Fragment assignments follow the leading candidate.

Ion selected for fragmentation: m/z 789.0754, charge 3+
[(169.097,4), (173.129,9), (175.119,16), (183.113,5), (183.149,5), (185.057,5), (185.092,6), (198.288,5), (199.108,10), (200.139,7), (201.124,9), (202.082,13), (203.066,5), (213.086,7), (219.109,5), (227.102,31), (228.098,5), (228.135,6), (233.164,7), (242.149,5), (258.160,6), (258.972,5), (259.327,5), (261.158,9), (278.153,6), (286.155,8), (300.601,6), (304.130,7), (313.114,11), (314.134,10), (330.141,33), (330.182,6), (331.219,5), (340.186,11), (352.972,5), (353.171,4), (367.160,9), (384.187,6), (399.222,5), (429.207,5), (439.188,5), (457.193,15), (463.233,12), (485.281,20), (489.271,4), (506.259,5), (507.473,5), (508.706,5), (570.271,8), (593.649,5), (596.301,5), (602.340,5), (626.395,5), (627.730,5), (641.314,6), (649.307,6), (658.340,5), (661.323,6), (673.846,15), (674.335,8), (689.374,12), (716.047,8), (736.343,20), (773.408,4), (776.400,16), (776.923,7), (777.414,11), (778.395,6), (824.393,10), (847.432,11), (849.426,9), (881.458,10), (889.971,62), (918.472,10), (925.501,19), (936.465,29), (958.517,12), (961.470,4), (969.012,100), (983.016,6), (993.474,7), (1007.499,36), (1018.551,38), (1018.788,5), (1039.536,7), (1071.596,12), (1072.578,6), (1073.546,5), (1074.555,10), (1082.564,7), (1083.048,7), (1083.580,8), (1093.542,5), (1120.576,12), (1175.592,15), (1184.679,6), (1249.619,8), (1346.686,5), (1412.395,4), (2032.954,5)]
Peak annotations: 175.119 y1+ | 331.219 y2+ | 776.923 y13++ | 889.971 y15++ | 925.501 y16++ | 969.012 y17++ | 1018.551 y18++ | 1082.564 y19++ | 202.082 b2+ | 330.141 b3+ | 429.207 b4+ | 286.155 y5-NH3++ | 881.458 y15-NH3++ | 185.057 b2-NH3+ | 313.114 b3-NH3+ | 242.149 int(LAG)
Plausible peptides:
#1 SNQVSAPEYVFLISELAGERR	90%
Molecular formula: C104H165N29O34
Theoretical neutral mass: 2364.2074 Da
Precursor mass error: -1.3 ppm
Share of listed intensity explained: 33%
Source protein: Protein strawberry notch homolog 2 (SBNO2, Q9Y2G9)
Location: 844-864
Species: Homo sapiens
Observed mass: 2364.204 Da
Order not shown by the fragments: S1-N2, P7-E8, Y9-E19

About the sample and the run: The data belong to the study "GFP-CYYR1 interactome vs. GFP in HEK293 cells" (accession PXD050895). organism=Homo sapiens. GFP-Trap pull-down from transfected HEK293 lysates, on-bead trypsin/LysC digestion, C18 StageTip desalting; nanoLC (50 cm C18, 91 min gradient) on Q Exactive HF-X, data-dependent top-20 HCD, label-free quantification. Sample conditions: strain: HEK293; material: cell lysate; extract: GFP-Trap affinity pull-down. Proteins were proteolysed with trypsin. Instrument and fragmentation method: Q Exactive HF-X, HCD.